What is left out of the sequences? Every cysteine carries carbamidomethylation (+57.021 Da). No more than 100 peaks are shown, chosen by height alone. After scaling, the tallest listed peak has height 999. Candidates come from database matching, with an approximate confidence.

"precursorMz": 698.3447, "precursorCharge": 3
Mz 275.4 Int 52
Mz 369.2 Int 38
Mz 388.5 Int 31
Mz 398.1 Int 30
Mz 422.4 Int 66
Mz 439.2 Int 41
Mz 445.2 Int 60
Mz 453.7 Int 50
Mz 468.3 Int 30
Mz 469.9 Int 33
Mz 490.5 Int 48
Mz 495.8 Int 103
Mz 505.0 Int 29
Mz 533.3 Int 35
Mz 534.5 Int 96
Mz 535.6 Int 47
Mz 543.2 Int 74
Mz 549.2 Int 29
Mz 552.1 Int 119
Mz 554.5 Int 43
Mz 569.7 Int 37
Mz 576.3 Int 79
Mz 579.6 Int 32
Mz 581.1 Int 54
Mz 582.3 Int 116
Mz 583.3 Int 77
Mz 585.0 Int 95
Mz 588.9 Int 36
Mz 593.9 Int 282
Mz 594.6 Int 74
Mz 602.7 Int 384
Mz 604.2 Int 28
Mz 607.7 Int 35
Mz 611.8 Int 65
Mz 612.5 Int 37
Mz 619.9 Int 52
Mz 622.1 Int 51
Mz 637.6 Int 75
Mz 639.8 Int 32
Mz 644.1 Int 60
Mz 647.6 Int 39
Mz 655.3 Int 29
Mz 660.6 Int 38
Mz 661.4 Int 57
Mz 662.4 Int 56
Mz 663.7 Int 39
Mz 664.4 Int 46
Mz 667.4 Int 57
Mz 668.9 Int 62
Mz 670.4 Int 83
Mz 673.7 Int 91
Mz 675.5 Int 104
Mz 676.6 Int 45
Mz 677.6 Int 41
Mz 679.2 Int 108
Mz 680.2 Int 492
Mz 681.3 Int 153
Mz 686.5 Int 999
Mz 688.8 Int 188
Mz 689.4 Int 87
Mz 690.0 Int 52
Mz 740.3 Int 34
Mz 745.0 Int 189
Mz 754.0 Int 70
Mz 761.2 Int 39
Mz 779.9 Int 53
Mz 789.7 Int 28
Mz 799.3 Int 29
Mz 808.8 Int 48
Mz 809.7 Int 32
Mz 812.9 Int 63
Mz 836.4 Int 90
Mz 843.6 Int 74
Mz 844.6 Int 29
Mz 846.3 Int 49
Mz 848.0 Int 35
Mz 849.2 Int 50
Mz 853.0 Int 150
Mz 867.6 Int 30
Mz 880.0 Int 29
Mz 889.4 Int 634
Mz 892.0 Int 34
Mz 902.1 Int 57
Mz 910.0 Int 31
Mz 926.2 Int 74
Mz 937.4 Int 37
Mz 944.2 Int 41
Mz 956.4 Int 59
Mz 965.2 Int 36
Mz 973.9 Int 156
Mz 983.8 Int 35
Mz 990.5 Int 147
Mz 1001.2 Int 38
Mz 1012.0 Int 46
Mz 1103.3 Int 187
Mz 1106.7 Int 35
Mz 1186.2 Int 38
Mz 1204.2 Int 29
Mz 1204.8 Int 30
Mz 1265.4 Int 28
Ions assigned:
- y7, 889.4
- y8 +T, 990.5
- y8 2+, 495.8
- b6, 644.1
- b9 +PNT, 956.4
- b10 +F, 1103.3
- b10 2+, 552.1
- b11 2+ +T, 602.7
- b15 2+, 836.4
- y13-H2O 2+, 745.0
- y15-H2O 2+, 853.0
- b11-H2O 2+, 593.9
- b17 2+ or y17-H2O 2+, 973.9
Proposed peptide: QIESEGPNTFTPEQIFQK
Confidence in the match: 99%
Molecular formula: C93H141N23O32
Calculated monoisotopic mass: 2092.0113 Da
Error: +0.5 ppm
Backbone bonds with an ion: 5 of 17
Protein match: Metallo-beta-lactamase domain-containing protein (BN1708_002206, A0A0G4MD07)
Protein's organism: Verticillium longisporum
Observed mass: 2092.012 Da

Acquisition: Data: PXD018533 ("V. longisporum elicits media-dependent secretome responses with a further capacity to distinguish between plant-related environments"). The sample material stems from Verticillium longisporum. Experimental condition: strain: Vl43; material: culture supernatant (exoproteome); medium: simulated xylem medium; time: 4 days in test medium after 4 days pre-culture. Cleaved with trypsin. Peptides were fragmented with CID and the spectra were recorded on LTQ Orbitrap Velos. The fragment scans are low resolution (about ±0.5 m/z).